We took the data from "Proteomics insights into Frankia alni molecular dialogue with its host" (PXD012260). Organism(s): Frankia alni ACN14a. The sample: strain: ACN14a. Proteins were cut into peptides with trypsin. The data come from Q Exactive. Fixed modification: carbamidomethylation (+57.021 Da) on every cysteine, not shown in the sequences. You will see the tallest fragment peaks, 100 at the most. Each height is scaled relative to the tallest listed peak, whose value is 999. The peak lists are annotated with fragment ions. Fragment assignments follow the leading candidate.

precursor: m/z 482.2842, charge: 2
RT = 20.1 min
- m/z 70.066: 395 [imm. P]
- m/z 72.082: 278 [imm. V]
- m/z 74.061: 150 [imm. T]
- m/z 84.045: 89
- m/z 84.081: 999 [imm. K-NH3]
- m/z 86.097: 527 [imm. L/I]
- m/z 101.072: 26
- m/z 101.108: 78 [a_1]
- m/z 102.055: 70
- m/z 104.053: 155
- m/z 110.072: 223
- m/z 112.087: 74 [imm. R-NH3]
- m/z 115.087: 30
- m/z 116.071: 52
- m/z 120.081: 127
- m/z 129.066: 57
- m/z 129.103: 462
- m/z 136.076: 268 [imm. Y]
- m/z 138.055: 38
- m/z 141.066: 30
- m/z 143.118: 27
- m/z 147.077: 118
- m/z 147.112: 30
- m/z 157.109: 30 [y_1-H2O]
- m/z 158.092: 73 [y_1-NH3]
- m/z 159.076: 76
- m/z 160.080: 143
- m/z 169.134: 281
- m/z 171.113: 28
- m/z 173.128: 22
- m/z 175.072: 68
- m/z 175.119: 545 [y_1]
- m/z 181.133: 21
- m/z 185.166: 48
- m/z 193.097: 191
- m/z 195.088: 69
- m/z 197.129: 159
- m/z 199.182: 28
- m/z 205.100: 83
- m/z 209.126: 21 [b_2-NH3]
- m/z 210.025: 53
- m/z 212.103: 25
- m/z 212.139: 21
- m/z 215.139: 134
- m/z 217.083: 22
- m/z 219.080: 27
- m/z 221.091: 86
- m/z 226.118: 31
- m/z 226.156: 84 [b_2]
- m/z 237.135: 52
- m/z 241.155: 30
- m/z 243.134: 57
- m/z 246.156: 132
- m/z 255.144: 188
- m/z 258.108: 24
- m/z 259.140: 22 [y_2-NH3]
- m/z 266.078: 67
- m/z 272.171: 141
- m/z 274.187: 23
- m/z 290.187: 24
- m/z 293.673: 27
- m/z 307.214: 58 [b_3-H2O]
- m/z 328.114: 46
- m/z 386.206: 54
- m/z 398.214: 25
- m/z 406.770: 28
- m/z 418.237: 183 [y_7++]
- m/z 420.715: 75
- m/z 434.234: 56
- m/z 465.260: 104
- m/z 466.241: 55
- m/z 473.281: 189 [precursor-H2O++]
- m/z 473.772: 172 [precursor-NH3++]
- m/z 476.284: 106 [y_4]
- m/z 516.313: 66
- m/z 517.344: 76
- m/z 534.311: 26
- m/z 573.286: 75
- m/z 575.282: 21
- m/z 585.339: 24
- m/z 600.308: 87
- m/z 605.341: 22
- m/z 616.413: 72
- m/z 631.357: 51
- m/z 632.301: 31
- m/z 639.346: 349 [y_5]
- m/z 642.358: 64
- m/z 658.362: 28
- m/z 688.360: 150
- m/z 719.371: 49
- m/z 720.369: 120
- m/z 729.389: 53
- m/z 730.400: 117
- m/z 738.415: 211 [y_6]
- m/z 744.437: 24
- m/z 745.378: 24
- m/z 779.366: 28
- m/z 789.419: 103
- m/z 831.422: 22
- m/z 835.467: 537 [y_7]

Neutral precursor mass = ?
A neutral mass of 962.554 Da follows from (m/z − 1.00728) × 2.

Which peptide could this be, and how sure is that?
KPVYSLTR, probability 99%

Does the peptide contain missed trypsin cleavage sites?
The peptide contains none.

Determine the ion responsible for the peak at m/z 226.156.
The peak at m/z 226.156 is b_2: the first 2 residues (KP), charge 1+.

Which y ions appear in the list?
y1, y4, y5, y6 and y7.

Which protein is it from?
Regulatory protein cII (Partial) (FRAAL5440, Q0REN5), residues 216 to 223.